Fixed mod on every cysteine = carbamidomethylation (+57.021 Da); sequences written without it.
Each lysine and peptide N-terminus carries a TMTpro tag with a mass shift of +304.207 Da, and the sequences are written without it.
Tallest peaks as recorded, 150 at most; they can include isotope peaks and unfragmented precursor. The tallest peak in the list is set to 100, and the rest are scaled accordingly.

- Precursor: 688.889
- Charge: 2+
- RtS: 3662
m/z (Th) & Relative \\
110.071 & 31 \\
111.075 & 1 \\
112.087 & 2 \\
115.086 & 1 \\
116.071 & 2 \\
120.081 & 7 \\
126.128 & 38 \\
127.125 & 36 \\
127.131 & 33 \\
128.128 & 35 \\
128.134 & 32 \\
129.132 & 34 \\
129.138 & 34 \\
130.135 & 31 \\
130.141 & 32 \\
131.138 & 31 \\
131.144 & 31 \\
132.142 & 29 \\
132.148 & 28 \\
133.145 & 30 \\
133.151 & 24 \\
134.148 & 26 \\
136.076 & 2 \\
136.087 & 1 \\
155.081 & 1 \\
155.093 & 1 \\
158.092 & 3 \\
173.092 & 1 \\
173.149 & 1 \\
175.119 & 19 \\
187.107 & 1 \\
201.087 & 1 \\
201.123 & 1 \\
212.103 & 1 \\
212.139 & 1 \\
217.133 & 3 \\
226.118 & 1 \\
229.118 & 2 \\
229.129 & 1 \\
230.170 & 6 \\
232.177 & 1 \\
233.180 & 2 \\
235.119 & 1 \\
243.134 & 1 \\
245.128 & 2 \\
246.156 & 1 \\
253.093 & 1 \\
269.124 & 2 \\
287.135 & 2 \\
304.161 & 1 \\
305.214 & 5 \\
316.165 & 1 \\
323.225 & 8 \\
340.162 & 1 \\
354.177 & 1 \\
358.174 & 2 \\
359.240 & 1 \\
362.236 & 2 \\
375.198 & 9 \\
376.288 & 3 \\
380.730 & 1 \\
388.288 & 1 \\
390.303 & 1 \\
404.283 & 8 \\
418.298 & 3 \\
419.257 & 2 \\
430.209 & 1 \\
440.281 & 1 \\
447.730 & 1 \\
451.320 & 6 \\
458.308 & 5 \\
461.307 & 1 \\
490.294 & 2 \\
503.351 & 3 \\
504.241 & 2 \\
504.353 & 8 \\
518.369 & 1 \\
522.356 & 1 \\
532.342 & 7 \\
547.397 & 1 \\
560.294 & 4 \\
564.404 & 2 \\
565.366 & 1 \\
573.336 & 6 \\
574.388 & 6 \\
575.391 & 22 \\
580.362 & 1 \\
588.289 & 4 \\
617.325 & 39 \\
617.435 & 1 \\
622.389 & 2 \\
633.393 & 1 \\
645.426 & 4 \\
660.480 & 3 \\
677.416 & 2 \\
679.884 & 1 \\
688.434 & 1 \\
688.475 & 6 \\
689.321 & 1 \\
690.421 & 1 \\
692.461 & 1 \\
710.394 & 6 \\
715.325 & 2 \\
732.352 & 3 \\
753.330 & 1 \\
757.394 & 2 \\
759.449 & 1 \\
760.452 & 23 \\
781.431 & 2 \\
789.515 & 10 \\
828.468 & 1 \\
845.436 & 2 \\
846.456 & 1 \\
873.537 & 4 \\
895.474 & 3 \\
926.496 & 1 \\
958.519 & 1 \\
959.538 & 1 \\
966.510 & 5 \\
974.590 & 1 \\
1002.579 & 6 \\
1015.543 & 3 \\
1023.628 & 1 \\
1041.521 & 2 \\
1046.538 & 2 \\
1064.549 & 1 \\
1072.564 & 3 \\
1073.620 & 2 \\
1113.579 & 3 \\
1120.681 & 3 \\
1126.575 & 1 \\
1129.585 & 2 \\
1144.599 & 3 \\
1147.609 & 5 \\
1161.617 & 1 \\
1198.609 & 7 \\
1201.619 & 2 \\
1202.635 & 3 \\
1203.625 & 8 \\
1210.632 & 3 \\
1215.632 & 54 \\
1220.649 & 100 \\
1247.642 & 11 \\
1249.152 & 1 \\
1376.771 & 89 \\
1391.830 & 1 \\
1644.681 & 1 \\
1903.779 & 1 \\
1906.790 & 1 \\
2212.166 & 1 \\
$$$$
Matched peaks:
- 175.119: y1
- 304.161: y2
- 375.198: y3
- 504.241: y4
- 617.325: y5
- 732.352: y6
- 845.436: y7
- 958.519: y8
- 1015.543: y9
- 362.236: b1
- 419.257: b2
- 532.342: b3
- 645.426: b4
- 760.452: b5
- 873.537: b6
- 1002.579: b7
- 1073.620: b8
- 158.092: y1-NH3
- 287.135: y2-NH3
- 358.174: y3-NH3
- 715.325: y6-NH3
- 974.590: a7
- 679.884: prec-H2O^2
- 1376.771: prec
- 112.087: immonium R-NH3
- 305.214: cleaved tag
- 126.128: reporter ion
- 127.125: reporter ion
- 127.131: reporter ion
- 128.128: reporter ion
- 128.134: reporter ion
- 129.132: reporter ion
- 129.138: reporter ion
- 130.135: reporter ion
- 130.141: reporter ion
- 131.138: reporter ion
- 131.144: reporter ion
- 132.142: reporter ion
- 132.148: reporter ion
- 133.145: reporter ion
- 133.151: reporter ion
- 134.148: reporter ion
Match: GGIIDLEAER, probability 99%
PTMs: only the fixed ones
Chemical formula: C53[13C]7H102N14[15N]2O20
Explained intensity: 62%
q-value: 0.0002

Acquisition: The sample was sourced from Rattus norvegicus. Experimental condition: material: hippocampus; time: young adult (8 weeks old at start); tmt mix: ethanol gavage and water gavage rats; fraction: 17. The proteins had been digested by trypsin. Note that the instrument was Q Exactive HF.